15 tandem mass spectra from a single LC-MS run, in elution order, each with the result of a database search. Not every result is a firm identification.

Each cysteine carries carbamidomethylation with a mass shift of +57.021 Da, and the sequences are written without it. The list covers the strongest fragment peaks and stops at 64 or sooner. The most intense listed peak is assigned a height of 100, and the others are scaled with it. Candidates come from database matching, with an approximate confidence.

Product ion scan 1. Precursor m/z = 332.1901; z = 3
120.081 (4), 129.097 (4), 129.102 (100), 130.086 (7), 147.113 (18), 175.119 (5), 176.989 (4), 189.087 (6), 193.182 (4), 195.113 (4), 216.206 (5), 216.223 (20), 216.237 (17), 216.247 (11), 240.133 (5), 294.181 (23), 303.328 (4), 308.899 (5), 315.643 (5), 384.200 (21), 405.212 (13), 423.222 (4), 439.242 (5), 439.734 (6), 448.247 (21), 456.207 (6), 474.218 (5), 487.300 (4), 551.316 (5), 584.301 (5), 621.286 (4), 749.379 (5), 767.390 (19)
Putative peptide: VKSEKEFK (99%)
Mods: none
Peak assignments:
120.081  immonium F
129.102  y1-18
130.086  y1-17
147.113  y1
294.181  y2
384.200  y6^2
405.212  y3-18
423.222  y3
439.242  y7-18^2
439.734  y7-17^2
448.247  y7^2
474.218  int(SEKE)
551.316  y4
749.379  y6-18
767.390  y6

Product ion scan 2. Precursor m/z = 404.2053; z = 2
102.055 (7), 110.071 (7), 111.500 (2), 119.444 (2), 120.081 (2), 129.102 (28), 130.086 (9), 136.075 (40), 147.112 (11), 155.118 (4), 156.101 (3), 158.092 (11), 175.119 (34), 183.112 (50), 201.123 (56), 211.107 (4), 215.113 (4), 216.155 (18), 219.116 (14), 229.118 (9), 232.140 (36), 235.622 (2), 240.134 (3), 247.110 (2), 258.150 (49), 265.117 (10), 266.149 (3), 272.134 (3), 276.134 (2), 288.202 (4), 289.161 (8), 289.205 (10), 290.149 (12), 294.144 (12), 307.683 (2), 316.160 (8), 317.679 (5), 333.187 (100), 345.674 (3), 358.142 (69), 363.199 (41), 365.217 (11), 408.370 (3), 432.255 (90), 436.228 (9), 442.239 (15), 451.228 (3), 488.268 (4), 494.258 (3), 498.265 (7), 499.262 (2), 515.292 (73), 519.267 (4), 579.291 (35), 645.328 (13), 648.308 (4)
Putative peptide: EVM[Oxidation]VTGR (95%)
Mods: oxidation on M3
Peak assignments:
102.055  a1
158.092  y1-17
175.119  y1
201.123  a2
211.107  b2-18
215.113  y2-17
219.116  int(VM[Oxidation]-28)
229.118  b2
232.140  y2
247.110  int(VM[Oxidation])
258.150  y5-64^2
290.149  y5^2
316.160  y3-17
333.187  y3
358.142  b3-18
432.255  y4
515.292  y5-64
579.291  y5

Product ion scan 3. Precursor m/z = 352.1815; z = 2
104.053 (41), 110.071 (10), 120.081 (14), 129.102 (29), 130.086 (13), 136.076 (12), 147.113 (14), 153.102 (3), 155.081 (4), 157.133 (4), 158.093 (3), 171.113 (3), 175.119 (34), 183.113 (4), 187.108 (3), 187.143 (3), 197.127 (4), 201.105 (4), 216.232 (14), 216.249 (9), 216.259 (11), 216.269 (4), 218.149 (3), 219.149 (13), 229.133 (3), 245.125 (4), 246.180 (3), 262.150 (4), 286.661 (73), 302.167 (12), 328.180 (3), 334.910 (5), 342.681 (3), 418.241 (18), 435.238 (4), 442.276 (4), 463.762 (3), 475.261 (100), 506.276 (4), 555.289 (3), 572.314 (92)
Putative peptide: MPGGVSR (90%)
Mods: none
Peak assignments:
104.053  immonium M
155.081  int(PG)
158.093  y1-17
175.119  y1
187.108  int(VS)
201.105  a2
245.125  y2-17
262.150  y2
286.661  y6^2
418.241  y4
475.261  y5
555.289  y6-17
572.314  y6

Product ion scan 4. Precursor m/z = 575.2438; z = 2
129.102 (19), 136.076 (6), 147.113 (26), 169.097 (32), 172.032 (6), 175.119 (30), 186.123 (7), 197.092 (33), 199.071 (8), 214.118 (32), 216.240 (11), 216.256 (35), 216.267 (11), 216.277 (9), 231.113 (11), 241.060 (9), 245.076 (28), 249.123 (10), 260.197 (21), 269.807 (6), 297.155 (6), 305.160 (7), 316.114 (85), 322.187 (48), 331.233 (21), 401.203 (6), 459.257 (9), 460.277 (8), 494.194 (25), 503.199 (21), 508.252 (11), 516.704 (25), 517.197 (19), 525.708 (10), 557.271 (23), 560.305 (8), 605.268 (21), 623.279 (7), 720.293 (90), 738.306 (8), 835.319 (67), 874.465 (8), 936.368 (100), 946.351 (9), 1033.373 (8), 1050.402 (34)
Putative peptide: no reliable match

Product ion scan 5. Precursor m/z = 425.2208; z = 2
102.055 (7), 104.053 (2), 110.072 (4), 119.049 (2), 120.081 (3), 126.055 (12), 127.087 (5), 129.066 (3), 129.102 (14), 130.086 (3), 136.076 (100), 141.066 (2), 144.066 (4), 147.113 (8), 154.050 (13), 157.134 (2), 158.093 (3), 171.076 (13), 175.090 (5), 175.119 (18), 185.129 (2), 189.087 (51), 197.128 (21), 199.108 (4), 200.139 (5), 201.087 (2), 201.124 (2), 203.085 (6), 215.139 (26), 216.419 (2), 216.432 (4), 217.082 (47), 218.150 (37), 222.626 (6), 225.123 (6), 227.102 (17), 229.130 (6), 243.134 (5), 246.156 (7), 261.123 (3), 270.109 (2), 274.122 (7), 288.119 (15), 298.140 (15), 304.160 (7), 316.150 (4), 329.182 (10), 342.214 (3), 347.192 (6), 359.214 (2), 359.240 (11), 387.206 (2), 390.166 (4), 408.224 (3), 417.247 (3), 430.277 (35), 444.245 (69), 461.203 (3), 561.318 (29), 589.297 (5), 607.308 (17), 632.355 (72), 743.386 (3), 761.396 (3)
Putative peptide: ELYPEAK (90%)
Mods: none
Peak assignments:
102.055  a1
129.102  y1-18
130.086  y1-17
136.076  immonium Y
147.113  y1
200.139  y2-18
201.124  y2-17
215.139  a2
218.150  y2
222.626  y4^2
225.123  b2-18
243.134  b2
298.140  int(PEA)
304.160  y5^2
329.182  y3-18
347.192  y3
390.166  int(YPE)
444.245  y4
461.203  int(YPEA)
589.297  y5-18
607.308  y5

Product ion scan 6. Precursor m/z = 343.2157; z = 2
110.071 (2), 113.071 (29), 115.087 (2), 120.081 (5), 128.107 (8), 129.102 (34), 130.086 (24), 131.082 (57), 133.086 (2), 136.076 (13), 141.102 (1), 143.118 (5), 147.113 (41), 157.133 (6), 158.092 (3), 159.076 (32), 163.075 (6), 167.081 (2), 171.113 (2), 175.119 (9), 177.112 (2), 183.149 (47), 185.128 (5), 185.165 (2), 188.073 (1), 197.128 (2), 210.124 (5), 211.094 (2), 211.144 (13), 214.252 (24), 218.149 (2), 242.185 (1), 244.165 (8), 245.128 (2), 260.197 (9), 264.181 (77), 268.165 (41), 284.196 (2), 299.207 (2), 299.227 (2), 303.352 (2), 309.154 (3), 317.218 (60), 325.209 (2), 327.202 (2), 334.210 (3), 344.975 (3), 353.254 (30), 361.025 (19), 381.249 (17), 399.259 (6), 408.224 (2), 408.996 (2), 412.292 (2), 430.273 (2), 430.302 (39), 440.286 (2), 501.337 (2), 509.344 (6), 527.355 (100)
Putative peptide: GTPIGLK (85%) or something else (15%)
Mods: none
Peak assignments:
129.102  y1-18
130.086  y1-17
131.082  a2
143.118  int(IG-28)
147.113  y1
159.076  b2
171.113  int(IG)
183.149  int(PI-28)
211.144  int(PI)
242.185  y2-18
260.197  y2
264.181  y5^2
268.165  int(PIG)
284.196  int(IGL)
299.207  y3-18
317.218  y3
334.210  p-18^2
381.249  int(PIGL)
408.224  b5-18
412.292  y4-18
430.302  y4
527.355  y5

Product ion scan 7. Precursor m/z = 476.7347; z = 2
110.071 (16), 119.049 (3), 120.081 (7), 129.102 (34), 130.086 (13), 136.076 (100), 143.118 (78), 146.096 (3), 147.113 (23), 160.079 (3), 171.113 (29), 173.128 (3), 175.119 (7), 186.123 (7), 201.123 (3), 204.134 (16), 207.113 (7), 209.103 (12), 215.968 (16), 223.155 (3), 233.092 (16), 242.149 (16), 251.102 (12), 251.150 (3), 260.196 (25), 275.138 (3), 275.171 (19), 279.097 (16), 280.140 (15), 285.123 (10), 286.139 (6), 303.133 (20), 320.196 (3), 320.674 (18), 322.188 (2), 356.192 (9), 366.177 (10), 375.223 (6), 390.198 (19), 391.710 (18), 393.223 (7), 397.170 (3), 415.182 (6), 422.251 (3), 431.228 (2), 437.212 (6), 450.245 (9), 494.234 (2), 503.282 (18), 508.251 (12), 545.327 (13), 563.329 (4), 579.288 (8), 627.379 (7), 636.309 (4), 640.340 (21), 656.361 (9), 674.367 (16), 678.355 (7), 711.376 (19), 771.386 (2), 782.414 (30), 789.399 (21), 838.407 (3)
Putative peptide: YDEGLDLK (95%)
Mods: none
Peak assignments:
129.102  y1-18
130.086  y1-17
136.076  immonium Y
147.113  y1
251.102  a2
260.196  y2
279.097  b2
286.139  int(GLD)
375.223  y3
415.182  int(DEGL)
545.327  y5
656.361  y6-18
674.367  y6
771.386  y7-18
789.399  y7

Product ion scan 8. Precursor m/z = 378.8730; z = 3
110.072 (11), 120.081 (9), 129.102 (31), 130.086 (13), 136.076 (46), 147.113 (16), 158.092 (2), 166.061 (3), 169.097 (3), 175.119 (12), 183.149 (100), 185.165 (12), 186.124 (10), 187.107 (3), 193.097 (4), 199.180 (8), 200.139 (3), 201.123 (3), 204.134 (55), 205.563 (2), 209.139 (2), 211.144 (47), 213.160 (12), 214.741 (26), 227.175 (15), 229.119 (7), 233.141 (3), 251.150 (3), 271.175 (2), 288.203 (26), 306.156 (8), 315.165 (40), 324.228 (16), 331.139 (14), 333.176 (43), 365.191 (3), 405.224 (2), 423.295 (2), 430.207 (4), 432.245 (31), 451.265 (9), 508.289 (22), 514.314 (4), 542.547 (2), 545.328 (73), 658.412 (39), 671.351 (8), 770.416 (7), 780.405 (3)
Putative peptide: NIHVYGYLR (95%)
Mods: none
Peak assignments:
110.072  immonium H
136.076  immonium Y
158.092  y1-17
175.119  y1
200.139  a2
271.175  y2-17
288.203  y2
365.191  b3
451.265  y3
508.289  y4
671.351  y5
770.416  y6

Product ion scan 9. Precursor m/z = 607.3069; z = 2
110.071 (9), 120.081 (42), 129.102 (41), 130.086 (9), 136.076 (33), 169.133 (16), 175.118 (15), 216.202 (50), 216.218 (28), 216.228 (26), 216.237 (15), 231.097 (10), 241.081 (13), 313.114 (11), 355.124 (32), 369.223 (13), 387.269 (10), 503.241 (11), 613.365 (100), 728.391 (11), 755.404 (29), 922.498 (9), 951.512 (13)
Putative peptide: EENLDPELVR (90%)
Mods: none
Peak assignments:
175.118  y1
231.097  a2
241.081  b2-18
355.124  b3-18
387.269  y3
613.365  y5
728.391  y6

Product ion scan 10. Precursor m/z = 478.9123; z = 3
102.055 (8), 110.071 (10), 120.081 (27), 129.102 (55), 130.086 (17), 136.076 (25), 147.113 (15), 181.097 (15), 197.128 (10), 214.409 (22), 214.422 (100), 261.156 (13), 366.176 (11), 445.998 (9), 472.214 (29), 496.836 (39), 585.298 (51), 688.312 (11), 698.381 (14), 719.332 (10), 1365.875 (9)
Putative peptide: no confident match

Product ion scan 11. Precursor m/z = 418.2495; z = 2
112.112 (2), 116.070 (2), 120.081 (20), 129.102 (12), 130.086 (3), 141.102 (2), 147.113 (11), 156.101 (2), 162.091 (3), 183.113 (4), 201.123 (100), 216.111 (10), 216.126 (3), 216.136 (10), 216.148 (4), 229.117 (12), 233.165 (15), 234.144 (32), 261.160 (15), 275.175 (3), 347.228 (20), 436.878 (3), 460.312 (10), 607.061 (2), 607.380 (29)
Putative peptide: DLFIISK (95%)
Mods: none
Peak assignments:
120.081  immonium F
129.102  y1-18
130.086  y1-17
147.113  y1
201.123  a2
216.136  y2-18
229.117  b2
233.165  int(LF-28)
234.144  y2
261.160  int(LF)
347.228  y3
460.312  y4
607.380  y5

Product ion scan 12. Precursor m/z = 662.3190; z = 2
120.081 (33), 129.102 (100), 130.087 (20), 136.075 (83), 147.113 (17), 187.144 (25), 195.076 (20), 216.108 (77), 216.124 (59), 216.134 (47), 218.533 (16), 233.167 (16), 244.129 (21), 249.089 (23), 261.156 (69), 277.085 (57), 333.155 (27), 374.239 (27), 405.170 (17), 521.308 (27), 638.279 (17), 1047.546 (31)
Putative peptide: M[Oxidation]EYSYLFLNK (95%)
Mods: oxidation on M1
Peak assignments:
120.081  immonium F
129.102  y1-18
130.087  y1-17
136.075  immonium Y
147.113  y1
244.129  y2-17
249.089  a2
261.156  y2
277.085  b2
374.239  y3
521.308  y4
1047.546  y8

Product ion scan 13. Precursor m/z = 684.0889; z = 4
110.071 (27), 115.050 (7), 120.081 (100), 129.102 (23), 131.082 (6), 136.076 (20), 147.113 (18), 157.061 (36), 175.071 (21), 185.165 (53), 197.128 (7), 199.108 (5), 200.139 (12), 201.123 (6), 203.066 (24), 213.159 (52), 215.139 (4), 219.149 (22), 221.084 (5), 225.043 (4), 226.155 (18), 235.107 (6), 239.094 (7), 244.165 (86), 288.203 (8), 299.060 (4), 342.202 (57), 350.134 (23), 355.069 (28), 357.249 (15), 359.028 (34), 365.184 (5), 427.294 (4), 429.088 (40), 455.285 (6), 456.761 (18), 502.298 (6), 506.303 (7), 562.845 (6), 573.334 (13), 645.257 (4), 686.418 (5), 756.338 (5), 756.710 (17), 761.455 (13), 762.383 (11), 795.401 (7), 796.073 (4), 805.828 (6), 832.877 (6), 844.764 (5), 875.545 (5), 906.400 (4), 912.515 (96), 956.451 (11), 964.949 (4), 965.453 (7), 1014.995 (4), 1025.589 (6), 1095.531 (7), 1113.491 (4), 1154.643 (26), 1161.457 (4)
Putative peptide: SDFVENTHYYHTDIHLASFVLPK (90%)
Mods: none
Peak assignments:
110.071  immonium H
120.081  immonium F
129.102  y1-18
136.076  immonium Y
147.113  y1
175.071  a2
203.066  b2
226.155  y2-18
244.165  y2
350.134  b3
357.249  y3
506.303  y9^2
562.845  y10^2
761.455  y7
762.383  y19^3
795.401  y20^3

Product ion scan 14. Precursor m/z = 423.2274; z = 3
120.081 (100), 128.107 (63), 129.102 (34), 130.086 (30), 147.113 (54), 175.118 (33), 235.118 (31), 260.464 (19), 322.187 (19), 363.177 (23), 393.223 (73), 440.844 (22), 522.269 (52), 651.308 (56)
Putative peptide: KLDFLEEAFR (98%)
Mods: none
Peak assignments:
120.081  immonium F
175.118  y1
322.187  y2
393.223  y3
522.269  y4
651.308  y5

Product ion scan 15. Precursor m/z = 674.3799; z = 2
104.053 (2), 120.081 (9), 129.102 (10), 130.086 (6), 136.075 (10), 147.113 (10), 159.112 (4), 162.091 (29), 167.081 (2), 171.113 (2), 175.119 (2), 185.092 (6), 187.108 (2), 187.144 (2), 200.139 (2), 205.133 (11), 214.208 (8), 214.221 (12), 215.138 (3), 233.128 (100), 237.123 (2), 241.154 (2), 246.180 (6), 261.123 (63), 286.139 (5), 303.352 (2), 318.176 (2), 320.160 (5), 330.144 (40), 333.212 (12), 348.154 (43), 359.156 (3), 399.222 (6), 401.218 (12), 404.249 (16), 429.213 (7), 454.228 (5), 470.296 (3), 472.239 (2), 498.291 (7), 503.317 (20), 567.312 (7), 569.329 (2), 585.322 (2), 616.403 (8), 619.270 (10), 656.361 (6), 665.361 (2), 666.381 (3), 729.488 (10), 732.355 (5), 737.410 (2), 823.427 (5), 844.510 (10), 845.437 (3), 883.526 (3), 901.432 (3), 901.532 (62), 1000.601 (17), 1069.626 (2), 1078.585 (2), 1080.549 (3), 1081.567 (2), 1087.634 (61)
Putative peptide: none found

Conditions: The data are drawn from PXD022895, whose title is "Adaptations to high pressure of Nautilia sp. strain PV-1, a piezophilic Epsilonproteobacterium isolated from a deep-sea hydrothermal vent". organism=Nautilia sp. PV-1. Recorded for this sample: strain: PV-1; material: cells; genome: NZ_CP026530. Peptides were generated by digestion with trypsin. Acquisition instrument: Q Exactive HF.